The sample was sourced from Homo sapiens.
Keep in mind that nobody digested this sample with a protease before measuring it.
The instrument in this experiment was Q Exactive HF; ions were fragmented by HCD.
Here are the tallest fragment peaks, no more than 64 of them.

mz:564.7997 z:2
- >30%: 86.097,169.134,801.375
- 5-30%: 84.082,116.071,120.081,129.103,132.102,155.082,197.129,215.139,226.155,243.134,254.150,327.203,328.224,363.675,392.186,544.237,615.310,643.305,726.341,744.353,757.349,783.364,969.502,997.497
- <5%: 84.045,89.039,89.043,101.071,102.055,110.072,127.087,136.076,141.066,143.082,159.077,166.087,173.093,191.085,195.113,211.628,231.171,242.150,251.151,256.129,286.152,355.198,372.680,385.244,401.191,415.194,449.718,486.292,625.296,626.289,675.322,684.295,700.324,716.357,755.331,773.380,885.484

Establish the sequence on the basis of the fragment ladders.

Precursor neutral mass is 1127.585 Da (m/z 564.7997, charge state 2+).

Starting from water plus a proton (19.018), the y series reads from the C-terminus:
y1 132.102: +113.084 = L/I
y2 231.171: +99.069 = V
y3 328.224: +97.053 = P
y4 385.244: +57.020 = G
y5 486.292: +101.048 = T
What remains between the final y ion and the whole peptide (MH+)? 642.30 = a gap (residues unknown)

b series read N-terminus first; origin at a proton (1.007):
b2 286.152: +285.145 = a gap that could be E + R, or V + W
b3 415.194: +129.042 = E
b4 544.237: +129.043 = E
b5 643.305: +99.068 = V
b6 744.353: +101.048 = T
b7 801.375: +57.022 = G
b9 997.497: +196.122 = a gap that could be P + V
Spacing between the final b ion and MH+ minus water: 113.08 = L/I

Reading, N- to C-terminus: {285.145}EEVTGPVL (unresolved stretches are given as masses). L is written for L/I.

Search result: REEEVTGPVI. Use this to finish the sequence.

285.145 Da is RE, whose residues add up to 285.144.
The whole peptide comes to 1127.582 Da, against 1127.585 measured.

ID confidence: very strong, 99%
Identified fragments: 132.102 is y1 | 231.171 is y2 | 328.224 is y3 | 385.244 is y4 | 486.292 is y5 | 286.152 is b2 | 415.194 is b3 | 544.237 is b4 | 643.305 is b5 | 744.353 is b6 | 372.680 is b6^2+ | 801.375 is b7 | 401.191 is b7^2+ | 449.718 is b8^2+ | 997.497 is b9 | 625.296 is b5-18 | 726.341 is b6-18 | 363.675 is b6-18^2+ | 783.364 is b7-18 | 392.186 is b7-18^2+ | 615.310 is a5 | 716.357 is a6 | 773.380 is a7 | 969.502 is a9 | 127.087 is internal-GP-28 | 141.066 is internal-TG-18 | 155.082 is internal-GP | 159.077 is internal-TG | 169.134 is internal-PV-28 | 197.129 is internal-PV | 254.150 is internal-GPV | 256.129 is internal-TGP | 355.198 is internal-VTGP | 84.045 is immonium E-18 | 86.097 is immonium L/I | 102.055 is immonium E